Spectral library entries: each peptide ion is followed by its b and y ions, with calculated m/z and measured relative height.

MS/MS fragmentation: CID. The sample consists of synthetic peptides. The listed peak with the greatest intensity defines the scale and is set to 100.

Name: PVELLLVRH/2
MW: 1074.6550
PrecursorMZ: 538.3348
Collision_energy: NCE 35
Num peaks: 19
156.077 20 y1
197.128 24 b2
312.178 32 y2
326.171 43 b3
375.753 2 y6++
411.246 63 y3
439.255 53 b4
440.274 23 y7++
460.800 42 b8++
489.808 17 y8++
524.330 98 y4
552.339 26 b5
637.414 64 y5
665.423 37 b6
750.498 39 y6
764.492 12 b7
879.541 62 y7
920.593 100 b8
978.609 4 y8

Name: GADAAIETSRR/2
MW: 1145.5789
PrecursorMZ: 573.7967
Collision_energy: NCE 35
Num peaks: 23
175.119 8 y1
244.093 7 b3
315.130 5 b4
324.675 2 y5++
331.220 3 y2
381.217 6 y6++
386.167 15 b5
416.735 4 y7++
418.252 2 y3
452.254 100 y8++
486.741 4 b10++
499.251 7 b6
509.767 11 y9++
519.300 13 y4
545.286 9 y10++
628.294 3 b7
648.342 5 y5
729.341 6 b8
761.426 4 y6
816.373 4 b9
832.464 2 y7
903.501 1 y8
972.474 19 b10

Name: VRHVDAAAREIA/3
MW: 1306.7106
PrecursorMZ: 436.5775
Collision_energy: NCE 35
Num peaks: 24
197.121 2 b3++
246.656 7 b4++
256.177 4 b2
304.169 100 b5++
315.682 4 y6++
339.688 54 b6++
351.201 3 y7++
375.206 41 b7++
393.236 36 b3
408.714 1 y8++
410.725 3 b8++
458.248 3 y9++
488.283 11 y4
492.304 8 b4
526.778 3 y10++
553.297 32 b10++
559.320 48 y5
607.331 13 b5
609.839 42 b11++
630.357 30 y6
678.368 7 b6
701.394 31 y7
749.405 1 b7
816.421 15 y8

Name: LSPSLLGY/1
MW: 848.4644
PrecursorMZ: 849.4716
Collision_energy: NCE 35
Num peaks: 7
298.176 4 b3
352.187 7 y3
385.208 2 b4
498.292 16 b5
611.376 100 b6
649.356 49 y6
668.398 73 b7

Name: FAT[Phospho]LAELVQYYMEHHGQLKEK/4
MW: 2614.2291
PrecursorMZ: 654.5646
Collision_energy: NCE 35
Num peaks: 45
219.113 6 b2
259.171 2 y4++
326.182 2 y8+++
351.711 2 y6++
369.196 2 y9+++
400.127 7 b3
404.250 2 y3
420.240 3 y7++
467.231 4 y11+++
488.770 7 y8++
513.211 2 b4
517.334 2 y4
521.586 4 y12+++
553.291 6 y9++
564.272 17 y13+++
584.248 12 b5
597.294 21 y14+++
618.811 27 y10++
634.989 18 y15+++
638.615 12 b15+++
645.393 11 y5
678.003 11 y16+++
700.343 52 y11++
701.682 31 y17+++
702.414 43 y6
713.291 8 b6
739.377 24 y18+++
780.701 2 b19+++
781.875 100 y12++
799.715 6 y19+++
823.715 11 b20+++
826.375 22 b7
839.473 2 y7
845.904 42 y13++
888.889 2 b14++
895.438 16 y14++
925.443 4 b8
951.980 6 y15++
957.418 2 b15++
976.532 1 y8
1016.501 6 y16++
1052.020 7 y17++
1053.502 7 b9
1108.562 3 y18++
1216.565 1 b10

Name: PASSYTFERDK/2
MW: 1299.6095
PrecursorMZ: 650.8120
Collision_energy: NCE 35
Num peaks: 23
256.129 13 b3
262.140 3 y2
343.161 6 b4
418.241 25 y3
479.735 4 y7++
506.225 7 b5
520.246 4 b9++
523.251 7 y8++
547.283 17 y4
566.767 100 y9++
577.759 43 b10++
602.286 38 y10++
607.272 13 b6
694.352 34 y5
754.341 2 b7
795.400 66 y6
883.383 8 b8
958.463 32 y7
1039.484 9 b9
1045.495 23 y8
1132.527 47 y9
1154.511 27 b10
1203.564 10 y10

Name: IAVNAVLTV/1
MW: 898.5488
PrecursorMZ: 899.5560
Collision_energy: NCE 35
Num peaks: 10
284.197 2 b3
398.240 25 b4
469.277 39 b5
502.324 2 y5
568.345 67 b6
616.366 9 y6
681.429 100 b7
715.435 62 y7
782.477 97 b8
786.472 4 y8

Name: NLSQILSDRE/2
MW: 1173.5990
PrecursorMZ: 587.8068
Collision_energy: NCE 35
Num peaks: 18
228.134 27 b2
304.162 8 y2
315.166 6 b3
419.188 20 y3
443.225 10 b4
474.243 8 y8++
506.221 96 y4
514.280 94 b9++
530.785 6 y9++
556.309 40 b5
619.305 78 y5
669.393 34 b6
732.389 44 y6
756.425 11 b7
860.447 33 y7
871.452 6 b8
947.479 100 y8
1027.553 18 b9

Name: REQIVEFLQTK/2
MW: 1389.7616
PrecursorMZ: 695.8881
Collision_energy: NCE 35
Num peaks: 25
248.160 21 y2
286.151 3 b2
313.685 4 b5++
376.219 12 y3
378.206 3 b6++
414.210 4 b3
451.740 12 b7++
489.303 18 y4
508.282 6 b8++
527.294 14 b4
572.311 1 b9++
617.838 1 y10++
622.835 9 b10++
626.362 42 b5
636.372 44 y5
755.405 91 b6
765.414 16 y6
864.483 9 y7
902.473 78 b7
977.567 4 y8
1015.557 99 b8
1105.625 3 y9
1143.616 100 b9
1234.668 6 y10
1244.663 31 b10